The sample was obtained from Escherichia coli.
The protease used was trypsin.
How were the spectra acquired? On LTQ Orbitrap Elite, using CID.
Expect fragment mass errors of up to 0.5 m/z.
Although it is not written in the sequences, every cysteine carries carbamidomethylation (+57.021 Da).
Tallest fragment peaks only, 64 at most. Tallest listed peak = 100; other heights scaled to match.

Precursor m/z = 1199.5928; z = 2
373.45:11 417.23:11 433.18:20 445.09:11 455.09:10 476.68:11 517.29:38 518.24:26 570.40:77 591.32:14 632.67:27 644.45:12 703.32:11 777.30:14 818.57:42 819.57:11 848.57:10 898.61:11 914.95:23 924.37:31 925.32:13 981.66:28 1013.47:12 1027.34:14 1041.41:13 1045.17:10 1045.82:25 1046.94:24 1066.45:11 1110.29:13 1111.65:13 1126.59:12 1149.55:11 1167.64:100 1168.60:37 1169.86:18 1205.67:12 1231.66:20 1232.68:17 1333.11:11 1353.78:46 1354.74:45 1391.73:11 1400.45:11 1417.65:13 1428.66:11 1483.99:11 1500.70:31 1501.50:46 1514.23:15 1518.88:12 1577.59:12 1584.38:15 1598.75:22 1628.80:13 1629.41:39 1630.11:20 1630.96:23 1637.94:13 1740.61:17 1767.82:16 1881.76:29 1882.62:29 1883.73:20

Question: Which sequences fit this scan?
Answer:
  [Gln->pyro-Glu]-QPVFDAEKFWGEYSVDGLTVK, probability 99%

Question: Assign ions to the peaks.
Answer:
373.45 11 unassigned
417.23 11 unassigned
433.18 20 unassigned
445.09 11 unassigned
455.09 10 b4
476.68 11 unassigned
517.29 38 y5
518.24 26 unassigned
570.40 77 b5
591.32 14 unassigned
632.67 27 y6
644.45 12 unassigned
703.32 11 unassigned
777.30 14 unassigned
818.57 42 y8
819.57 11 y8 iso1
848.57 10 unassigned
898.61 11 b8
914.95 23 unassigned
924.37 31 unassigned
925.32 13 unassigned
981.66 28 y9
1013.47 12 unassigned
1027.34 14 unassigned
1041.41 13 unassigned
1045.17 10 unassigned
1045.82 25 unassigned
1046.94 24 unassigned
1066.45 11 unassigned
1110.29 13 unassigned
1111.65 13 unassigned
1126.59 12 unassigned
1149.55 11 unassigned
1167.64 100 y11
1168.60 37 y11 iso1
1169.86 18 unassigned
1205.67 12 unassigned
1231.66 20 b10
1232.68 17 b10 iso1
1333.11 11 unassigned
1353.78 46 y12
1354.74 45 y12 iso1
1391.73 11 unassigned
1400.45 11 unassigned
1417.65 13 b12
1428.66 11 unassigned
1483.99 11 unassigned
1500.70 31 y13
1501.50 46 unassigned
1514.23 15 unassigned
1518.88 12 unassigned
1577.59 12 unassigned
1584.38 15 unassigned
1598.75 22 unassigned
1628.80 13 y14
1629.41 39 unassigned
1630.11 20 unassigned
1630.96 23 unassigned
1637.94 13 unassigned
1740.61 17 unassigned
1767.82 16 unassigned
1881.76 29 b16
1882.62 29 b16 iso1
1883.73 20 unassigned

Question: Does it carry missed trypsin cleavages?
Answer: 1 (after K8).

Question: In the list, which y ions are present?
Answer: y5, y6, y8, y9, y11, y12, y13 and y14.

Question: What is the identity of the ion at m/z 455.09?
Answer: m/z 455.09 corresponds to b4, i.e. the first 4 residues (QPVF), charge 1+.

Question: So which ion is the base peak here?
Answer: m/z 1167.64 is y11: the last 11 residues (GEYSVDGLTVK), charge 1+.